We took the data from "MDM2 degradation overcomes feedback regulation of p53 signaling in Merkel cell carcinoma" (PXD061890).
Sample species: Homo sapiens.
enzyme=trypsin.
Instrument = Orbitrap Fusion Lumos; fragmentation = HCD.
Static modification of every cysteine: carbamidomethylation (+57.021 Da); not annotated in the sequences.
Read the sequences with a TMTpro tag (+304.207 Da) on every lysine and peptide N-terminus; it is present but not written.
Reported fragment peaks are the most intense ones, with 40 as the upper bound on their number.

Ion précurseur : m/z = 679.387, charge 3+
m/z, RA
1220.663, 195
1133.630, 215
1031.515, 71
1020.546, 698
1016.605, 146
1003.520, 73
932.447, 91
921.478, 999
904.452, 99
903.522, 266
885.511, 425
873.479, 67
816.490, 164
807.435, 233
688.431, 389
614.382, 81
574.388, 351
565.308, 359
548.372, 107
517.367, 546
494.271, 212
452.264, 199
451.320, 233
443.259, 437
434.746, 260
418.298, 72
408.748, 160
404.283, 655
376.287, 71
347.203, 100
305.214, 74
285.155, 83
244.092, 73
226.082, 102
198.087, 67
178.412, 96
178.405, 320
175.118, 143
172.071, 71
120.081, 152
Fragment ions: 175.118: y1 +R, 347.203: y3 +TA, 494.271: y4 +F, 565.308: y5 +A, 807.435: y7 +EL, 921.478: y8 +N, 1020.546: y9 +V, 1133.630: y10 +L, 1220.663: y11 +S, 404.283: b1 +V, 517.367: b2 +I, 574.388: b3 +G, 688.431: b4 +N, 816.490: b5 +Q, 903.522: b6 +S, 1016.605: b7 +L, 904.452: y8-NH3, 1003.520: y9-NH3, 885.511: b6-H2O, 376.287: a1, 172.071: int(GN), 226.082: int(NE-H2O), 244.092: int(NE), 285.155: int(IGN), 120.081: F immonium, 305.214: whole tag
Best candidate: VIGNQSLVNELAFTAR
Estimated probability: 99%
Mods: only the fixed ones
Formula: C84[13C]7H151N23[15N]2O27
Monoisotopic mass: 2035.1387 Da
Backbone bonds with an ion: 13 of 15
Source protein: Delta(3,5)-Delta(2,4)-dienoyl-CoA isomerase, mitochondrial (ECH1, Q13011)
Organism: Homo sapiens
Precursor neutral mass: 2035.139 Da